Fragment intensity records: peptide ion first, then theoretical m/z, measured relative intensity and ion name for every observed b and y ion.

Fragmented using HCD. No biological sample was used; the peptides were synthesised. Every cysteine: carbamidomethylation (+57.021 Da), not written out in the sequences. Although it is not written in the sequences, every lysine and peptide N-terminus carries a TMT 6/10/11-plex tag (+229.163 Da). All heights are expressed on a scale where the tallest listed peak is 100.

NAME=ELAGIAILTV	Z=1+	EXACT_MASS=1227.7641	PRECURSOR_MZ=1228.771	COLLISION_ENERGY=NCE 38
pk 219.134 2 "y2"; pk 359.213 51 "b1"; pk 472.297 41 "b2"; pk 543.334 43 "b3"; pk 600.355 100 "b4"; pk 713.440 69 "b5"; pk 784.477 86 "b6"; pk 897.561 20 "b7";
pk 1010.645 4 "b8"

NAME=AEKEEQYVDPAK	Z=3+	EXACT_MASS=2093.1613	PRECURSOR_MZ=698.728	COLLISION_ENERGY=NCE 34
pk 272.686 5 "y3++"; pk 301.207 4 "b1"; pk 376.276 18 "y1"; pk 394.258 3 "b3++"; pk 430.250 4 "b2"; pk 447.313 7 "y2"; pk 458.779 7 "b4++"; pk 523.300 20 "b5++";
pk 544.366 100 "y3"; pk 587.329 32 "b6++"; pk 659.393 16 "y4"; pk 668.861 30 "b7++"; pk 718.395 15 "b8++"; pk 758.461 5 "y5"; pk 775.909 60 "b9++"; pk 832.967 1 "y10++";
pk 897.488 1 "y11++"; pk 921.524 3 "y6"; pk 1045.593 1 "b5"; pk 1550.810 1 "b9"

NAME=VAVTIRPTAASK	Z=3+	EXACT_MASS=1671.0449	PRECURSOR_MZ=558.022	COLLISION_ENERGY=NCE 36
pk 329.239 40 "b1"; pk 376.276 20 "y1"; pk 400.276 20 "b2"; pk 435.292 100 "b6++"; pk 463.308 20 "y2"; pk 499.344 40 "b3"; pk 534.345 40 "y3"; pk 600.392 60 "b4";
pk 605.382 40 "y4"; pk 672.414 80 "y11++"; pk 803.482 100 "y6"

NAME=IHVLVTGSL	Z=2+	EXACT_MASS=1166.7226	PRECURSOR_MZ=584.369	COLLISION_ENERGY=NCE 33
pk 132.102 8 "y1"; pk 219.134 24 "y2"; pk 276.155 6 "y3"; pk 343.254 6 "b1"; pk 346.736 100 "b4++"; pk 377.203 13 "y4"; pk 396.271 44 "b5++"; pk 446.795 17 "b6++";
pk 475.305 25 "b7++"; pk 476.271 4 "y5"; pk 480.313 34 "b2"; pk 518.821 9 "b8++"; pk 579.382 46 "b3"; pk 692.466 43 "b4"; pk 791.534 26 "b5"; pk 892.582 3 "b6";
pk 949.603 3 "b7"

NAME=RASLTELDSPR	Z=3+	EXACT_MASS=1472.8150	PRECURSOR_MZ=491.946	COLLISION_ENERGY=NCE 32
pk 175.119 14 "y1"; pk 193.639 3 "b1++"; pk 229.158 2 "b2++"; pk 272.172 6 "y2"; pk 272.674 5 "b3++"; pk 294.161 1 "y5++"; pk 329.216 1 "b4++"; pk 359.204 63 "y3";
pk 379.740 6 "b5++"; pk 444.261 25 "b6++"; pk 474.231 19 "y4"; pk 500.803 10 "b7++"; pk 544.340 1 "b3"; pk 558.317 100 "b8++"; pk 587.315 20 "y5"; pk 601.833 18 "b9++";
pk 650.359 3 "b10++"; pk 657.424 2 "b4"; pk 716.357 11 "y6"; pk 817.405 8 "y7"; pk 887.515 4 "b6"; pk 930.489 1 "y8"

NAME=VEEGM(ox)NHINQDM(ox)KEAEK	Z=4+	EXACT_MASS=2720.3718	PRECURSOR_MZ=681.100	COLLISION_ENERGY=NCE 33
pk 521.745 78 "b7++"; pk 576.355 44 "y3"; pk 578.287 33 "b8++"; pk 605.349 33 "y6++"; pk 606.326 11 "y11+++"; pk 635.308 22 "b9++"; pk 644.345 11 "b4"; pk 662.863 11 "y7++";
pk 726.892 11 "y8++"; pk 756.851 22 "b11++"; pk 783.914 100 "y9++"; pk 840.456 33 "y10++"

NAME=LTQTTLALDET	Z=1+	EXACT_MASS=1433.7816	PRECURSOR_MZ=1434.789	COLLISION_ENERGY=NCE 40
pk 343.254 100 "b1"; pk 444.302 67 "b2"; pk 572.361 64 "b3"; pk 673.408 55 "b4"; pk 774.456 44 "b5"; pk 887.540 14 "b6"; pk 958.577 6 "b7"; pk 1186.688 1 "b9"

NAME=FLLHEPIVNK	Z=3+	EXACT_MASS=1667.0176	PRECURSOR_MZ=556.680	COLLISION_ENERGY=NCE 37
pk 370.736 27 "b4++"; pk 376.276 15 "y1"; pk 377.239 12 "b1"; pk 400.266 7 "y5++"; pk 435.258 22 "b5++"; pk 483.784 25 "b6++"; pk 490.323 85 "b2"; pk 540.326 2 "b7++";
pk 589.387 66 "y3"; pk 603.407 100 "b3"; pk 702.471 14 "y4"; pk 740.466 19 "b4"; pk 799.524 40 "y5"; pk 869.508 16 "b5"; pk 928.567 2 "y6"